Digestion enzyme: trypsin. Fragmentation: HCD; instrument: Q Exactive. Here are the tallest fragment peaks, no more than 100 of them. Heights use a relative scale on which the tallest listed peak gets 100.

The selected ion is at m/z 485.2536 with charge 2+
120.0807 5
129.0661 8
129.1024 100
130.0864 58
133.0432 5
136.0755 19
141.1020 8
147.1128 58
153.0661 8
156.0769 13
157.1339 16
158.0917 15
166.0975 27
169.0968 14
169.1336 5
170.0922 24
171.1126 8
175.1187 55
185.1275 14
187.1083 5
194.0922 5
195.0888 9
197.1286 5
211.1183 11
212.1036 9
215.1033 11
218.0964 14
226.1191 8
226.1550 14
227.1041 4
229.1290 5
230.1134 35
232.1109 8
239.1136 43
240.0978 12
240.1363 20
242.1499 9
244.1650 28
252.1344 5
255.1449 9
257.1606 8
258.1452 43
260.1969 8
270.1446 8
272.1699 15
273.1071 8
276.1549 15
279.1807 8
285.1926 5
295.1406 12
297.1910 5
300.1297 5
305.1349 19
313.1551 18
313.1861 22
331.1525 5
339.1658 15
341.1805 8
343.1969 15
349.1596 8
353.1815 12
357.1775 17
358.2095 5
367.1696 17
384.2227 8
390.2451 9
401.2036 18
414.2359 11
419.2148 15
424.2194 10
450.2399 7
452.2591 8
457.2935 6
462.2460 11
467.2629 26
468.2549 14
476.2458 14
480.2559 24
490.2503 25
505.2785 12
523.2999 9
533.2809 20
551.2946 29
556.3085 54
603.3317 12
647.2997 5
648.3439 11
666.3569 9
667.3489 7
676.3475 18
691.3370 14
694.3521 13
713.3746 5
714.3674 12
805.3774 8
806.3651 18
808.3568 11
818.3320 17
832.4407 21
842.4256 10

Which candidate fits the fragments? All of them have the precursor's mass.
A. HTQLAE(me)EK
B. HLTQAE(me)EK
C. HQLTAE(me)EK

HTQLAE(me)EK, labeled A. Matching the b and y ions to the spectrum gives 11 for A, 8 for B and 8 for C.

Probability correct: 90%
What each peak is: y1 at 147.11, y2 at 276.15, y3 at 419.21, y4 at 490.25, y5 at 603.33, y7 at 832.44, b2 at 239.11, b3 at 367.17, b4 at 480.26, b5 at 551.29, b6 at 694.35, y1-H2O at 129.10, y1-NH3 at 130.09, y2-H2O at 258.15, y3-H2O at 401.20, y6-NH3 at 714.37, b3-H2O at 349.16, b4-H2O at 462.25, b5-H2O at 533.28, b6-H2O at 676.35, b6-NH3++ at 339.17, b7-H2O at 805.38, b7-NH3 at 806.37, a2 at 211.12, a4 at 452.26, a5 at 523.30, a6 at 666.36, precursor-H2O++ at 476.25, internal-QLA at 313.19, internal-TQL at 343.20, internal-TQLA at 414.24